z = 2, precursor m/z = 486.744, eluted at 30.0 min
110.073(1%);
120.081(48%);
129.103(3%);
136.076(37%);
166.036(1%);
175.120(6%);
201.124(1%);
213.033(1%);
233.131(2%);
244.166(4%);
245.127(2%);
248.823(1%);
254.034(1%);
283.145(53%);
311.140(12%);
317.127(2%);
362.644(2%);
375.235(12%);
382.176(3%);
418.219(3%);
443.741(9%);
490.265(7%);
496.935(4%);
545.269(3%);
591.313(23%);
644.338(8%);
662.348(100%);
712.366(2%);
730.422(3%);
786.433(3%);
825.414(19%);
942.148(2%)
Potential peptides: {"FYATN(deam)LSR": "99%"}
Mods: deamidation on N5
Theoretical neutral mass: 971.4712 Da
Matched intensity: 88%
Protein match: Potassium voltage-gated channel subfamily KQT member 2 (KCNQ2, O43526)
Residues: 346-353
Species: Homo sapiens
Stretches of unproven order: L6-S7
Peak assignments:
110.073(1%) (?);
120.081(48%) (immonium F);
129.103(3%) (?);
136.076(37%) (immonium Y);
166.036(1%) (?);
175.120(6%) (y1);
201.124(1%) (LS internal);
213.033(1%) (?);
233.131(2%) (?);
244.166(4%) (?);
245.127(2%) (y2-NH3);
248.823(1%) (?);
254.034(1%) (?);
283.145(53%) (a2);
311.140(12%) (b2);
317.127(2%) (?);
362.644(2%) (?);
375.235(12%) (y3);
382.176(3%) (b3);
418.219(3%) (?);
443.741(9%) (?);
490.265(7%) (y4);
496.935(4%) (?);
545.269(3%) (?);
591.313(23%) (y5);
644.338(8%) (y6-H2O);
662.348(100%) (y6);
712.366(2%) (?);
730.422(3%) (?);
786.433(3%) (?);
825.414(19%) (y7);
942.148(2%) (?)

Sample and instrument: Species of origin: Homo sapiens. The proteins had been digested by trypsin. The method of fragmentation was HCD.